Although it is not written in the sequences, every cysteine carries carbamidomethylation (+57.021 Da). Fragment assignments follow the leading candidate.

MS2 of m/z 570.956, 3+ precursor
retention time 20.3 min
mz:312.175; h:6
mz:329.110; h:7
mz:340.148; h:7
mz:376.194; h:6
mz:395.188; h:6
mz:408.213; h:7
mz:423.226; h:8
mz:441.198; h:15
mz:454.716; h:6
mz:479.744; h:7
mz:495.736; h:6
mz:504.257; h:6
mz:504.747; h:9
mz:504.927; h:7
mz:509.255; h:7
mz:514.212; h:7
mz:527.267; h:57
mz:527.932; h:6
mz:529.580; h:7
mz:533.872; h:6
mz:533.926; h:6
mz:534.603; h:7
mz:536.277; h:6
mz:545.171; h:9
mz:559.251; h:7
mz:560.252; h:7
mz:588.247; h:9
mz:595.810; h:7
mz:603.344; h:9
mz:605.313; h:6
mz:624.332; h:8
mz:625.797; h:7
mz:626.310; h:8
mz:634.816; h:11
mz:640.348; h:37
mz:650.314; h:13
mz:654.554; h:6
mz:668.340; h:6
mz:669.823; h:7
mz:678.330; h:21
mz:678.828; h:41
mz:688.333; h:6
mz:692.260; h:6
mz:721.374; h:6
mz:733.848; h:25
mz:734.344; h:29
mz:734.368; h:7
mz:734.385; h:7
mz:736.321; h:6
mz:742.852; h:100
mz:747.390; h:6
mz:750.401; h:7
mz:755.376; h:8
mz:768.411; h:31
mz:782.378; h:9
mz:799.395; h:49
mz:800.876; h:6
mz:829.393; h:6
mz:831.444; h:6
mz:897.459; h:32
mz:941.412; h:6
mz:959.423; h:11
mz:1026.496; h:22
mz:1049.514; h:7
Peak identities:
y2: 312.18
y6-NH3++: 376.19
y8-H2O++: 504.75
y4-H2O: 509.26
y4: 527.27
y10++: 634.82
y5: 640.35
y11-NH3++: 669.82
y11++: 678.33
y12-H2O++: 733.85
y12-NH3++: 734.34
y12++: 742.85
y6-H2O: 750.40
y6: 768.41
y13++: 799.40
y7: 897.46
y8: 1026.50
Peptide: ILESELEEQLSQHR (confidence 0.99)
Calculated monoisotopic mass: 1709.8584 Da
Explained intensity: 55%
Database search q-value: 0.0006
From protein: Pericentrin (PCNT, O95613)
Protein positions: 1438-1451
Protein's organism: Homo sapiens
Precursor neutral mass: 1709.846 Da
Stretches of unproven order: E5-L6, S11-Q12, H13-R14

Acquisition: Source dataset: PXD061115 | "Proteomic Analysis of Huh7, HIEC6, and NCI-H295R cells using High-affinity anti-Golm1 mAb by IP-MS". Source species: Homo sapiens. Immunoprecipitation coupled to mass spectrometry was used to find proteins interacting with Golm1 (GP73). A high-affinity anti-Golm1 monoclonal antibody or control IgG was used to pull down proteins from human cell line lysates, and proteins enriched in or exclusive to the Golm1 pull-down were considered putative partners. Experimental condition: strain: HIEC-6; treatment: control IgG pull-down; extract: immunoprecipitation. Digestion protease: trypsin. Instrument of acquisition: Bruker Daltonics timsTOF series.